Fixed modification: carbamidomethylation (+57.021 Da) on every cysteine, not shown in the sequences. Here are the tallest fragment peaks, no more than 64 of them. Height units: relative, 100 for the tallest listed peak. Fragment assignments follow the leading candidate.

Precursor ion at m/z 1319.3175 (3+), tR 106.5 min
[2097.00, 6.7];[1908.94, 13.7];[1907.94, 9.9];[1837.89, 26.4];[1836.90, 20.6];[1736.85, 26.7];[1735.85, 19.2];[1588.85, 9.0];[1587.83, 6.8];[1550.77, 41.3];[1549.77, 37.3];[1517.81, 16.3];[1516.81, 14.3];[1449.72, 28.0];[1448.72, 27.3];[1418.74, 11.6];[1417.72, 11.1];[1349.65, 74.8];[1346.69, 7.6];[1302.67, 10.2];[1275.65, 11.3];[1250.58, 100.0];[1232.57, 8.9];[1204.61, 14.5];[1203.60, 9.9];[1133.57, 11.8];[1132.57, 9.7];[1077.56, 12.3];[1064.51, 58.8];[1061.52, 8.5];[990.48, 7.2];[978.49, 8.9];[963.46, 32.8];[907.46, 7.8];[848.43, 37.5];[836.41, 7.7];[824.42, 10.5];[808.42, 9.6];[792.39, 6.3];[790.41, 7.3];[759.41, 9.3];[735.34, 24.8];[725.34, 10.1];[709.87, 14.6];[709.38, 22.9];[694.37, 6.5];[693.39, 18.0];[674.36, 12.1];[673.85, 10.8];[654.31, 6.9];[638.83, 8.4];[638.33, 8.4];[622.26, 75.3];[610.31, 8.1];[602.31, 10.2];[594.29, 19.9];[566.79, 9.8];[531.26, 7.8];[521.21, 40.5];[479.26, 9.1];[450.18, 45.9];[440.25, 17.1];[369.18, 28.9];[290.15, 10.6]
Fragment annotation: 290.15 -> y2, 450.18 -> y3, 521.21 -> y4, 622.26 -> y5, 735.34 -> y6, 848.43 -> y7, 963.46 -> y8, 1064.51 -> y9, 1250.58 -> y10, 1349.65 -> y11, 1448.72 -> y12, 1549.77 -> y13, 1735.85 -> y14, 1836.90 -> y15, 1907.94 -> y16, 440.25 -> b4, 693.39 -> b7, 808.42 -> b8, 1204.61 -> b12, 1275.65 -> b13, 1346.69 -> b14, 1417.72 -> b15, 1516.81 -> b16, 1587.83 -> b17, 1232.57 -> y10-H2O, 790.41 -> b8-H2O, 369.18 -> internal-PGVD, 479.26 -> internal-PQPGV, 594.29 -> internal-PQPGVD, 1418.74 -> b15 iso1, 1449.72 -> y12 iso1, 1517.81 -> b16 iso1, 1550.77 -> y13 iso1, 1588.85 -> b17 iso1, 1736.85 -> y14 iso1, 1837.89 -> y15 iso1, 1908.94 -> y16 iso1
Putative IDs:
1. ITPQPGVDPVEAAAAVAGESSTATWTVVWTDLLTACDR (99%)
PTMs: only the fixed ones
Calculated mass: 3954.9309 Da
Error: -0.1 ppm
Intensity explained: 79%
Bond coverage: 24 of 37
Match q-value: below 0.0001
Neutral mass: 3954.931 Da
Order taken from the database: I1-Q4, P5-V7, P9-A12, G18-T22, D37-R38

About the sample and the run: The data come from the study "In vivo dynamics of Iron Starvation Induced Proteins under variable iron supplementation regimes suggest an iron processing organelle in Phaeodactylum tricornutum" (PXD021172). The sample material stems from Phaeodactylum tricornutum. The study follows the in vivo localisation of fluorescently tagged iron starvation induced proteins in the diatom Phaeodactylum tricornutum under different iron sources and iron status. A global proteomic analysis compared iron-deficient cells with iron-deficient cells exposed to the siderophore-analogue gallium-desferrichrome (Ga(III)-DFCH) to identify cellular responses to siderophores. Sample conditions: material: cells. The sample was digested using trypsin. Note that the instrument was Q Exactive Plus.